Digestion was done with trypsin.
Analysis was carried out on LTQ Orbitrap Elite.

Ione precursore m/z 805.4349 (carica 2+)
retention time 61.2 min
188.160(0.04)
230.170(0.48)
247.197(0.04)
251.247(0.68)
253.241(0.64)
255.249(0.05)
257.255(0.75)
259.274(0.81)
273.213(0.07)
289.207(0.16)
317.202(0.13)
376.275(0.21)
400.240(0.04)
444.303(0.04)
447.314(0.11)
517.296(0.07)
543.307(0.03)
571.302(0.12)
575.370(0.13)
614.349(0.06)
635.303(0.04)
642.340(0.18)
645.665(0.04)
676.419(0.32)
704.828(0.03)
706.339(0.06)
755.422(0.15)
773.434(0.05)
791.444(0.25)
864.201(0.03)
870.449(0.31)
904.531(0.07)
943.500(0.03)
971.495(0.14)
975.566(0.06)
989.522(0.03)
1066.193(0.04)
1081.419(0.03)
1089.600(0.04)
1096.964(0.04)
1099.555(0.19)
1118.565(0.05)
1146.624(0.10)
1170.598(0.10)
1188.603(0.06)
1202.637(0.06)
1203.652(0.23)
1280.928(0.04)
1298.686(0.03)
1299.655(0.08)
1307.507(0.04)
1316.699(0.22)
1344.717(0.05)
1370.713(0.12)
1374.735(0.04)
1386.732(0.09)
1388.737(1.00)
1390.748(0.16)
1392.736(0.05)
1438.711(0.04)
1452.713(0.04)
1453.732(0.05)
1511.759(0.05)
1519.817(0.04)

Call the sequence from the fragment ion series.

Neutral precursor mass: 1608.855 Da, from m/z 805.4349 at charge 2+.

y series, reading in from the C-terminus, initial value water plus a proton (19.018):
y1 376.275: +357.257 = K(+229.16)
y2 447.314: +71.039 = A
y3 575.370: +128.056 = Q
y4 676.419: +101.049 = T
y5 791.444: +115.025 = D
y6 904.531: +113.087 = L/I
y7 975.566: +71.035 = A
y8 1089.600: +114.034 = N
y9 1146.624: +57.024 = G
Between the last y ion and the whole peptide (MH+): 463.24 = a mass that would fit M(+15.99) + S, after taking off the terminal +229.16

b ions, from the N-terminus, starting at a proton (1.007):
b1 317.202: +316.195 = S with the terminal +229.16
b? 635.303: +318.101 = a stretch that the mass alone does not identify
b? 706.339: +71.036 = A

From b 317.202, y 1146.624 and the neutral mass: 147.04 = M(+15.99)

Matched to [+229.1629]-SM[+15.9949]GNAIDTQAK[+229.1629], 1608.855 Da calc. These steps cannot tell L from I.

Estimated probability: 0.99
Ions assigned: intact tag = 230.17, y4+ = 676.42, b7-CH4SO+ = 870.45, y5+ = 791.44, y1+ = 376.28, b9-CH4SO+ = 1099.56, b5-CH4SO+ = 642.34, a1+ = 289.21, b6-CH4SO+ = 755.42, b8-CH4SO+ = 971.50, b1+ = 317.20, y3+ = 575.37, b4-CH4SO+ = 571.30, y2+ = 447.31, b10-CH4SO+ = 1170.60, y9+ = 1146.62, y6+ = 904.53, b5+ = 706.34, y7+ = 975.57, y5-H2O+ = 773.43, b4+ = 635.30, y8+ = 1089.60, b2-CH4SO+ = 400.24